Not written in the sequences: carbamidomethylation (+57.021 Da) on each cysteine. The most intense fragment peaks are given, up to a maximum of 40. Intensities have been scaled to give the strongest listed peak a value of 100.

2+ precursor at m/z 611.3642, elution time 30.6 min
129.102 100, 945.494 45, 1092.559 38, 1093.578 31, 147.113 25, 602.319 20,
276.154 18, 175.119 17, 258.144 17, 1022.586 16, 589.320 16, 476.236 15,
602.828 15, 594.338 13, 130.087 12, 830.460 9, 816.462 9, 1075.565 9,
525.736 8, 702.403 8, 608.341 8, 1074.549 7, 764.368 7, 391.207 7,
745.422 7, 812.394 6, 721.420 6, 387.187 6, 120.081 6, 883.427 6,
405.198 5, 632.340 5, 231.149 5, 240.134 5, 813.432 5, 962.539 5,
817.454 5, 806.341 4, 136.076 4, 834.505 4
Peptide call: KASTLLYGQLK
Certainty: 99%
Precursor mass error: +0.8 ppm | Bond coverage: 6 of 10 | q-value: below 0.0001 | Protein: DnaJ homolog subfamily C member 10 (Dnajc10, Q9DC23) | Protein positions: 492-502 | Species: Mus musculus | Measured neutral mass: 1220.714 Da
Explained peaks:
129.102 100 <y(1)-H2O>, 945.494 45 <b(9)-NH3>, 1092.559 38 <?>, 1093.578 31 <?>, 147.113 25 <y(1)>, 602.319 20 <?>,
276.154 18 <?>, 175.119 17 <?>, 258.144 17 <?>, 1022.586 16 <y(9)>, 589.320 16 <?>, 476.236 15 <?>,
602.828 15 <?>, 594.338 13 <?>, 130.087 12 <y(1)-NH3>, 830.460 9 <?>, 816.462 9 <b(8)-H2O>, 1075.565 9 <?>,
525.736 8 <?>, 702.403 8 <?>, 608.341 8 <y(5)>, 1074.549 7 <?>, 764.368 7 <?>, 391.207 7 <?>,
745.422 7 <?>, 812.394 6 <?>, 721.420 6 <y(6)>, 387.187 6 <?>, 120.081 6 <?>, 883.427 6 <?>,
405.198 5 <?>, 632.340 5 <?>, 231.149 5 <?>, 240.134 5 <?>, 813.432 5 <?>, 962.539 5 <b(9)>,
817.454 5 <b(8)-NH3>, 806.341 4 <?>, 136.076 4 <imm(Y)>, 834.505 4 <y(7)>

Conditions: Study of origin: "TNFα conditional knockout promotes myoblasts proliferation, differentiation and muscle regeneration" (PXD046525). Material from Mus musculus was analysed. Sample conditions: material: primary myoblasts; genotype: floxed control (Tnf flox); time: 2 days differentiation; extract: nuclear protein fraction. Digestion of the proteins employed trypsin. Note that the data were acquired on Orbitrap Exploris 480 with HCD fragmentation.